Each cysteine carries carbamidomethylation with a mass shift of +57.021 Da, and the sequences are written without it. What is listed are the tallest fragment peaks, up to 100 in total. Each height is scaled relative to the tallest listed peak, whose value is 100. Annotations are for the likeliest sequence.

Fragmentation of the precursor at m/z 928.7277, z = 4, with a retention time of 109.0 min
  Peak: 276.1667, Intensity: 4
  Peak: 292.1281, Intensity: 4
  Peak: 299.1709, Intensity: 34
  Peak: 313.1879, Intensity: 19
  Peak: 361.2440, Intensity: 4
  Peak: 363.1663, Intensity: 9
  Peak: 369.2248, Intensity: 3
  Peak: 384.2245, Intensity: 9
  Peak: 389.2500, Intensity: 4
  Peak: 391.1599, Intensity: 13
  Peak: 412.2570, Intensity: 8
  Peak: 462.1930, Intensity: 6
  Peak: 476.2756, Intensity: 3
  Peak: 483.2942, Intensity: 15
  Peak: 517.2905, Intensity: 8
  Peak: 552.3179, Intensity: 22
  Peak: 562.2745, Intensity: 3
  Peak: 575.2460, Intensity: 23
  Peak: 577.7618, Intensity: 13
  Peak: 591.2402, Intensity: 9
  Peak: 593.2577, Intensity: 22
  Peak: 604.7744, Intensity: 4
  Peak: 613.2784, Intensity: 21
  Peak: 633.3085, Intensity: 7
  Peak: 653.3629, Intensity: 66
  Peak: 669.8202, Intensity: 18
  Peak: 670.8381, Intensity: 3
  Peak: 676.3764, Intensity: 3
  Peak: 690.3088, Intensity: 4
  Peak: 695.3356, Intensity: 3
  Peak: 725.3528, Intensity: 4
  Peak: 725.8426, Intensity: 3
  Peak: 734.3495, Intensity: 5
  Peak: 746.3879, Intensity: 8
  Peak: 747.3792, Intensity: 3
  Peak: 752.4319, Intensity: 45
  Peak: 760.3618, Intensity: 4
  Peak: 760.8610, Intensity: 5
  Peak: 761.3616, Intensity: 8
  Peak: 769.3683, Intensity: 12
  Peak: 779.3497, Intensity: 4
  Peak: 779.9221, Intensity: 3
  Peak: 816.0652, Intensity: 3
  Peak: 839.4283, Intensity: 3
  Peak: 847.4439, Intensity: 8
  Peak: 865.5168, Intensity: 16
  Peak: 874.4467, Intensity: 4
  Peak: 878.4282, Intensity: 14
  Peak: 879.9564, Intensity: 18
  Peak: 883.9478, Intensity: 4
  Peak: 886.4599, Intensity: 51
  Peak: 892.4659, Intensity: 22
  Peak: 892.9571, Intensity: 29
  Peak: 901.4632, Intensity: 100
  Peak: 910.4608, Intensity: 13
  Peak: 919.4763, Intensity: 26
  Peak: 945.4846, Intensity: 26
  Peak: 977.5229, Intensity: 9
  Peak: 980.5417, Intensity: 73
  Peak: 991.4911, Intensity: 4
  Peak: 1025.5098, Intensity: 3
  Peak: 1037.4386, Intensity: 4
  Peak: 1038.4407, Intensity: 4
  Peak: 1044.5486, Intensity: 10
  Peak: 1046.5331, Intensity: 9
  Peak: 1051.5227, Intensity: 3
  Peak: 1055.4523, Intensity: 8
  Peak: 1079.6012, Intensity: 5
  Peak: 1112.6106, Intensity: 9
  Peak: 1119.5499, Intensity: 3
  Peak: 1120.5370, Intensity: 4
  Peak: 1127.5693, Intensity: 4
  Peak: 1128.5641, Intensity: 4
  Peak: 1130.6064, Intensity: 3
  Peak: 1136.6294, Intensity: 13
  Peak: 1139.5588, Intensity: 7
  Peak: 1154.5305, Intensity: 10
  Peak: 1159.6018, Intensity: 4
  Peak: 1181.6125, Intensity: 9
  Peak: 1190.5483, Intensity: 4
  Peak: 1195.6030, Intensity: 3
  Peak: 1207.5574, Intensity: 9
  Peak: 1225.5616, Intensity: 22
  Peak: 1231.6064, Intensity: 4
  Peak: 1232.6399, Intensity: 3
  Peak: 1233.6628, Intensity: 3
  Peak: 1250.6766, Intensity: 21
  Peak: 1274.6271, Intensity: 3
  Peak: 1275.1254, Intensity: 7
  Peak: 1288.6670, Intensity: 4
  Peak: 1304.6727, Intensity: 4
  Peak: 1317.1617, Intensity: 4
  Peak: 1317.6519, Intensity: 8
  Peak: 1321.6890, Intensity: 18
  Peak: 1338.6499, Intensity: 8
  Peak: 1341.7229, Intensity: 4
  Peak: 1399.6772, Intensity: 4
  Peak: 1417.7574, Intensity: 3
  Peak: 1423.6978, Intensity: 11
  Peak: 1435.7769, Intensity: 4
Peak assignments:
- 276.1667: y2
- 389.2500: y3
- 552.3179: y4
- 653.3629: y5
- 752.4319: y6
- 865.5168: y7
- 980.5417: y8
- 1079.6012: y9
- 1136.6294: y10
- 1250.6766: y11
- 299.1709: b3
- 779.3497: b7
- 991.4911: b9
- 1120.5370: b10
- 725.8426: b13(2+)
- 1195.6030: b21(2+)
- 1423.6978: b26(2+)
- 1233.6628: y11-NH3
- 1304.6727: y12-NH3
- 1417.7574: y13-NH3
- 363.1663: internal AQY
- 412.2570: internal NLLA
Proposed peptide: VAQYMADVLEDSKDKVQENLLANGVDLVTYITR at M+1
Certainty: 0.75
Not ruled out: VAQYMADVLEDSKDKVQEN[Deamidated]LLANGVDLVTYITR - 0.10
Either deamidation, or the instrument picked a heavier isotope.
Protein: V-type proton ATPase subunit C 1 (ATP6V1C1, P21283); Protein positions: 72-104

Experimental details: Sample: Homo sapiens. Proteins were cut into peptides with trypsin. Fragmentation was done with HCD.